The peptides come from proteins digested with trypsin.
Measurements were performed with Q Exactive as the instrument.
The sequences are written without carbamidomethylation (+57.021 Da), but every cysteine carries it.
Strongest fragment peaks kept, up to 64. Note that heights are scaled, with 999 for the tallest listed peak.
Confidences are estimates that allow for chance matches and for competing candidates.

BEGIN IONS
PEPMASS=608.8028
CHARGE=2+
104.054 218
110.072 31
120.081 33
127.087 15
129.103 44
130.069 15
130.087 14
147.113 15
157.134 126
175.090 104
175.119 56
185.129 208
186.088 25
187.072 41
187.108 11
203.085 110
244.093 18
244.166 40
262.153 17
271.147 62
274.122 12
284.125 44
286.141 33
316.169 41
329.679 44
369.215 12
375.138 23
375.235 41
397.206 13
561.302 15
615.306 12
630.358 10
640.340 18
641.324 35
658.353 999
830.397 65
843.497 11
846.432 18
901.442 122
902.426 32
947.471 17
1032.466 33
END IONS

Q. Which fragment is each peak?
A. 175.12 is y1, 262.15 is y2, 375.24 is y3, 561.30 is y5, 658.35 is y6, 329.68 is y6^2+, 830.40 is y8, 901.44 is y9, 1032.47 is y10, 185.13 is b2, 316.17 is b3, 640.34 is y6-H2O, 641.32 is y6-NH3, 157.13 is a2, 175.09 is internal AM-CO, 187.07 is internal GE, 203.09 is internal AM, 244.09 is internal AGD, 274.12 is internal AMA, 284.13 is internal PGE, 397.21 is internal PGEI, 104.05 is Imm-M

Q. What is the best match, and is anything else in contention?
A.
1. LAMAGDPGEISR	secure, 99%

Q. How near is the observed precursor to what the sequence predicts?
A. The calculated m/z comes out at 608.8032, for an error of -0.6 ppm.

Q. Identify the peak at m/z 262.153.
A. Peak m/z 262.153 -> y2: the last 2 residues (SR), charge 1+.

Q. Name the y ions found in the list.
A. y1, y2, y3, y5, y6, y8, y9 and y10.